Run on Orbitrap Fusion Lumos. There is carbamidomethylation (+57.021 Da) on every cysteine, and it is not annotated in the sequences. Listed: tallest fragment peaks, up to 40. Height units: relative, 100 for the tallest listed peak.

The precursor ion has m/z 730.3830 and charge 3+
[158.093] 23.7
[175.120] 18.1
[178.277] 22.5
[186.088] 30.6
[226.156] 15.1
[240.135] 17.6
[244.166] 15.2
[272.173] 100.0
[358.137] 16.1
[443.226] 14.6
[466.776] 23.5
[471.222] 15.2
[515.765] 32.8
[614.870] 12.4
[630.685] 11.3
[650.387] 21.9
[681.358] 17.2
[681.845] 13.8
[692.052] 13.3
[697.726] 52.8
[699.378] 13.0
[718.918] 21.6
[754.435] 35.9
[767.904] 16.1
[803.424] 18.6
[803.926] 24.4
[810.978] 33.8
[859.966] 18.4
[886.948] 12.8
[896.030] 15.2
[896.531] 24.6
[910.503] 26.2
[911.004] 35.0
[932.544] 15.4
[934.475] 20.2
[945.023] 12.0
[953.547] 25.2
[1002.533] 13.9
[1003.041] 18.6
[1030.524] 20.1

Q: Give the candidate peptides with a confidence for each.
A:
#1 NADGLIAHAAPKPPQLRS(ph)PR	99%

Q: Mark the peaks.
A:
158.093	a2
175.120	y1
186.088	b2
226.156	internal PK
240.135	internal AAP
272.173	y2
358.137	b4
443.226	a5
466.776	y8-98^2
471.222	b5
515.765	y8^2
614.870	y11-98^2
650.387	y12-98^2
697.726	parent-98^3
699.378	y12^2
718.918	y13-98^2
754.435	y14-98^2
767.904	y13^2
803.424	y14^2
803.926	y14^2+i
810.978	y15-98^2
859.966	y15^2
896.030	y17-98^2
896.531	y17-98^2+i
910.503	b18-98^2
911.004	b18-98^2+i
932.544	y8-98
934.475	b10
945.023	y17^2
953.547	y18-98^2
1002.533	y18^2
1003.041	y18^2+i
1030.524	y8